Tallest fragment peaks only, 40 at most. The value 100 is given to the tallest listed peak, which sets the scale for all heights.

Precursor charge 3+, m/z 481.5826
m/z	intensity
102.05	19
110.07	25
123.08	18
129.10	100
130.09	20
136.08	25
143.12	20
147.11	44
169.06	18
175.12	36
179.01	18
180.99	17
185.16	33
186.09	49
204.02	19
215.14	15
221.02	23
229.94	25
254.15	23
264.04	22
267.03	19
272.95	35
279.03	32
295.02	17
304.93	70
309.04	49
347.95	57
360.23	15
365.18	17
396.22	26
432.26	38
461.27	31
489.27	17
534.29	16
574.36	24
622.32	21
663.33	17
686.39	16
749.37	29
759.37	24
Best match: AQGTVQVTHTGTSR
Match confidence: 60%
Alternatives: none
Neutral mass: 1441.726 Da
Identified fragments: 175.12 [y1+ +R], 759.37 [y7+], 622.32 [y12++], 534.29 [y10-H2O++], 110.07 [Imm-H]

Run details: Protease: trypsin. Run on Orbitrap Exploris 480, fragmented with HCD.